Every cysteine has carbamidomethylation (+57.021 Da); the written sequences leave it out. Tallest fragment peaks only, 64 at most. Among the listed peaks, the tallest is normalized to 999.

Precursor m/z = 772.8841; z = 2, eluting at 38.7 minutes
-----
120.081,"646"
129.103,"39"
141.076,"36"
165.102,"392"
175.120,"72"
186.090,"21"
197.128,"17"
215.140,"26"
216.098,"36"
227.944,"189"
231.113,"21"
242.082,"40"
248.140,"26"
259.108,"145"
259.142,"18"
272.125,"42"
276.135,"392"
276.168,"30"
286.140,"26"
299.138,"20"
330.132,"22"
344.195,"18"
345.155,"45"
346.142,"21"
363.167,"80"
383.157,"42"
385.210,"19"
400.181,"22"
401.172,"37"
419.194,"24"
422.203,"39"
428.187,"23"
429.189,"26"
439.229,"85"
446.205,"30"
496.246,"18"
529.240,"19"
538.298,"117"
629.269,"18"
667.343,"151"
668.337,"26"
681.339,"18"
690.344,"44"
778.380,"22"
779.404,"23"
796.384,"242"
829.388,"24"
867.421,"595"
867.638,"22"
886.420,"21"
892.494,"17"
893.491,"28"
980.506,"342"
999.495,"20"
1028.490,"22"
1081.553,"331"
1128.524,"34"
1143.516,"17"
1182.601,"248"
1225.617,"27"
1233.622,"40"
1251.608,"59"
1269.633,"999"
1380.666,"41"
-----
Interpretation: FQSTTLAEEVYTR, firm
Monoisotopic mass: 1543.7518 Da; Bonds covered: 11 of 12; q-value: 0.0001; Precursor neutral mass: 1543.754 Da
Peak identities: [(120.081, "immonium F"), (175.120, "y1"), (197.128, "int(TL-H2O)"), (215.140, "int(TL)"), (216.098, "int(QS)"), (248.140, "a2"), (259.108, "b2-NH3"), (259.142, "y2-NH3"), (276.135, "b2"), (276.168, "y2"), (330.132, "int(AEE)"), (345.155, "b3-H2O"), (346.142, "b3-NH3"), (363.167, "b3"), (422.203, "y3-NH3"), (439.229, "y3"), (446.205, "b4-H2O"), (538.298, "y4"), (667.343, "y5"), (690.344, "y12-H2O++"), (778.380, "y6-H2O"), (796.384, "y6"), (867.421, "y7"), (980.506, "y8"), (1081.553, "y9"), (1182.601, "y10"), (1269.633, "y11"), (1380.666, "y12-NH3")]

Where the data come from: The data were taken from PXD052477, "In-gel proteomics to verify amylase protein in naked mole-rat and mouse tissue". Species listed for the study: Mus musculus and Heterocephalus glaber. Conditions of this sample: extract: in-gel tryptic digest. enzyme=trypsin. The measurements used Orbitrap Exploris 480 as the mass spectrometer and HCD for fragmentation.